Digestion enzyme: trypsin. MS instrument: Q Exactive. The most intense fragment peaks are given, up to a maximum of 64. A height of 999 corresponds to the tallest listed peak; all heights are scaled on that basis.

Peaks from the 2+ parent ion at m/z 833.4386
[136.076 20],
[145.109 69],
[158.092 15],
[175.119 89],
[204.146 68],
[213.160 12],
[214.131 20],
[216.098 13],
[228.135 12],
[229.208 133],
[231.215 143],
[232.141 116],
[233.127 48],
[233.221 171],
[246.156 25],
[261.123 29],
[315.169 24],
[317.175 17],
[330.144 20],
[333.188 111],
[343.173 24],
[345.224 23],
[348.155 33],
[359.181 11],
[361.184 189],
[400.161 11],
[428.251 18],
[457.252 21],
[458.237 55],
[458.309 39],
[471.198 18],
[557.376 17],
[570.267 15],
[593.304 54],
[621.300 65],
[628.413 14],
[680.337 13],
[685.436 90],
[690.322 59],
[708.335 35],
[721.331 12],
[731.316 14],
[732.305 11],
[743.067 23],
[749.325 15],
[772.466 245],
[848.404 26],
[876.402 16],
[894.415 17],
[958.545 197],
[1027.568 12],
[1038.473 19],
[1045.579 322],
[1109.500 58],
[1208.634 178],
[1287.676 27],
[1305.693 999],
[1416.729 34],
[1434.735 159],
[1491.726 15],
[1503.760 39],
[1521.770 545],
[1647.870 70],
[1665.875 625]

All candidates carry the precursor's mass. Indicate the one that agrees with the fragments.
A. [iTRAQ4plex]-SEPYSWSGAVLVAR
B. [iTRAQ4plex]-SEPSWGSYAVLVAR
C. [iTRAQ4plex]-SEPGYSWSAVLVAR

Answer: A
The b and y ion matches total 21 for A, 14 for B and 14 for C.

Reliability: high, 99%
Matched peaks:
- 136.076: imm Y
- 145.109: cleaved tag
- 158.092: y1-NH3
- 175.119: y1
- 204.146: a1
- 213.160: int. VL
- 216.098: int. SGA
- 228.135: int. GAV
- 232.141: b1
- 233.127: int. PY-CO
- 246.156: y2
- 261.123: int. PY
- 330.144: int. PYS-H2O
- 333.188: a2
- 343.173: b2-H2O
- 345.224: y3
- 348.155: int. PYS
- 361.184: b2
- 458.237: b3
- 458.309: y4
- 557.376: y5
- 593.304: a4
- 621.300: b4
- 628.413: y6
- 680.337: a5
- 685.436: y7
- 690.322: b5-H2O
- 708.335: b5
- 772.466: y8
- 876.402: b6-H2O
- 894.415: b6
- 958.545: y9
- 1027.568: y10-H2O
- 1038.473: b8
- 1045.579: y10
- 1109.500: b9
- 1208.634: y11
- 1287.676: y12-H2O
- 1305.693: y12
- 1416.729: y13-H2O
- 1434.735: y13
- 1665.875: p